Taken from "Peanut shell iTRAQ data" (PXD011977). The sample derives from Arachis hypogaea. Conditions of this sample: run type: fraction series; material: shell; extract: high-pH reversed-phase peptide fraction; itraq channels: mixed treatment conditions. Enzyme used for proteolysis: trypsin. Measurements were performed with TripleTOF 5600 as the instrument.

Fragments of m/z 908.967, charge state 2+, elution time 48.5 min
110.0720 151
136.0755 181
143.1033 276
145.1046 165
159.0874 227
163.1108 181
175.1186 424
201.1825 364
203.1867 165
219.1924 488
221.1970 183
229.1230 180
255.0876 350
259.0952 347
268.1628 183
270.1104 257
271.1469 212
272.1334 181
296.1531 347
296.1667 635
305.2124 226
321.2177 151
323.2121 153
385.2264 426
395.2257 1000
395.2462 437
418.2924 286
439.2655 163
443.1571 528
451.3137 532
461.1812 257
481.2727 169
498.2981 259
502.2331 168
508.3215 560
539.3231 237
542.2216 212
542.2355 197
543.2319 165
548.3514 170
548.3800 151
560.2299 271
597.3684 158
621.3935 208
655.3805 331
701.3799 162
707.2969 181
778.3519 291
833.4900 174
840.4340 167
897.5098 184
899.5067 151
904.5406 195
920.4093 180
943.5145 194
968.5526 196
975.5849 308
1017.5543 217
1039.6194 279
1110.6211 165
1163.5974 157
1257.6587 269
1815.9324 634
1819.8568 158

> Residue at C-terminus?
Lysine, written K.

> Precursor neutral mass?
Neutral mass = 2 × (m/z − 1.00728) = 1815.919 Da.

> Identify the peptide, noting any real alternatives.
(+42.01)-MEGTVFAAALEGM(+15.99)K(+304.21), 0.99

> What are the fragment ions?
305.21,whole tag
443.16,b4-H2O+
451.31,y1+
542.22,b5-H2O+
560.23,b5+
655.38,y3+
707.30,b6+
778.35,b7+
897.51,y5+
904.54,y6-CH4SO+
920.41,b9+
968.55,y6+
1110.62,y8+
1257.66,y9+

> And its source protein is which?
Glycolipid transfer protein domain-containing protein (Ahy_A09g043365, A0A445BI27), residues 8 to 21; it is shared, with other genes numbering 2.

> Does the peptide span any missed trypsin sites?
Count: 0.

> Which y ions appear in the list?
y1, y3, y5, y6, y8 and y9.

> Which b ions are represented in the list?
b5, b6, b7 and b9.